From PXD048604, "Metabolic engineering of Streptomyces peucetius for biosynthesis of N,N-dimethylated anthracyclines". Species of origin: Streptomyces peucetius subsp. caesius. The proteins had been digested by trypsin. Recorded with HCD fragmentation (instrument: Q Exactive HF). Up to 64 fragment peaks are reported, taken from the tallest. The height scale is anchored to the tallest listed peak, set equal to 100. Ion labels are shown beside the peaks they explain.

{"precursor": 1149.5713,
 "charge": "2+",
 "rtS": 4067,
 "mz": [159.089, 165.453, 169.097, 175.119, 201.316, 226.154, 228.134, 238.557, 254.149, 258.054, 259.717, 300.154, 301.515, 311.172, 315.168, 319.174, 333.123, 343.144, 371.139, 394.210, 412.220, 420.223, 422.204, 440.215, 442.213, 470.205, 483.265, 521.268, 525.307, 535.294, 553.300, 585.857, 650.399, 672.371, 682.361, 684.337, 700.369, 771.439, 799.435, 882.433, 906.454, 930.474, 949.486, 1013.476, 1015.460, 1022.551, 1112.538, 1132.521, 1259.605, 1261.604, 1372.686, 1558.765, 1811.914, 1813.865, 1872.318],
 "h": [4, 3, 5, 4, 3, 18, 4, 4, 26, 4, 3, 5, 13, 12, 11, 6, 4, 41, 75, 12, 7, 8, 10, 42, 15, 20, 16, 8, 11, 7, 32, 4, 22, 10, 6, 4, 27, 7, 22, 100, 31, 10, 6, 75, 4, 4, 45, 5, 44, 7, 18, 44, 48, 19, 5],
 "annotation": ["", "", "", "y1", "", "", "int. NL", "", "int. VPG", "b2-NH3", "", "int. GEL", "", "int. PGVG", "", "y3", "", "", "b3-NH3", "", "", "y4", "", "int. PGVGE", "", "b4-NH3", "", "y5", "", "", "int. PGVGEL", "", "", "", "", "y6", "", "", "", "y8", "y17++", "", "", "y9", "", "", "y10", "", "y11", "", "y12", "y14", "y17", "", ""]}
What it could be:
#1 C[Carbamidomethyl]NLVPGVGELFVMPTYTTSGR: firm, 99%
Elemental formula: C101H160N26O31S2; Calculated monoisotopic mass: 2297.1184 Da; Explained intensity: 65%; Bonds covered: 12 of 20; Order not shown by the fragments: C1-V4, P5-V7, G8-E9, P14-T15, S19-G20